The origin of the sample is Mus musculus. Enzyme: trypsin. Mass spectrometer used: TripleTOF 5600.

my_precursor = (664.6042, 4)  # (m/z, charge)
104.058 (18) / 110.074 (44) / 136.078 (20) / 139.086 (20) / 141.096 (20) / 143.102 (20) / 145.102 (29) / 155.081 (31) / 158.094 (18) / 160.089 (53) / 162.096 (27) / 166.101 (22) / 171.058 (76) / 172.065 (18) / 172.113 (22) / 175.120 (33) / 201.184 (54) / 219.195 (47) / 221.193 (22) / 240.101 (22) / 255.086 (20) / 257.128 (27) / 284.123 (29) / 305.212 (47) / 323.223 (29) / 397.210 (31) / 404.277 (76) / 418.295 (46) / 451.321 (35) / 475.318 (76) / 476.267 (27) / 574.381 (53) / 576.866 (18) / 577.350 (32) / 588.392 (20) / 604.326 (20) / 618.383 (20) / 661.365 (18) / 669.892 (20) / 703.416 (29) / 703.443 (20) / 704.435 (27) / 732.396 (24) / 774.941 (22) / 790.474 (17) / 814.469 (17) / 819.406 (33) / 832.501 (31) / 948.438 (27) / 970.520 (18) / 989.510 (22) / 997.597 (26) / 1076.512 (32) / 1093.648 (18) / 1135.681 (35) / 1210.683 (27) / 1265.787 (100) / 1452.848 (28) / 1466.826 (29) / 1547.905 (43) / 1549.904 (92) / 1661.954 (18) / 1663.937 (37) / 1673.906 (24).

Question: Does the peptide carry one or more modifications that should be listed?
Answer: Yes. Modification list: an iTRAQ 8-plex tag on the N-terminus.

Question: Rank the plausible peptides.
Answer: (itraq8)-IAEITHLQQQLQESQQMLGR
Posterior probability: 99%

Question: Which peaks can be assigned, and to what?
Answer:
305.212,cleaved tag
418.295,b1
175.120,y1
819.406,y7
1076.512,y9
832.501,b5
1466.826,b10
476.267,y4
948.438,y8
732.396,y6
604.326,y5
618.383,b3
669.892,b9++
661.365,b9-NH3++
158.094,y1-NH3
790.474,b11++

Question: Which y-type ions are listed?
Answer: y1, y4, y5, y6, y7, y8 and y9.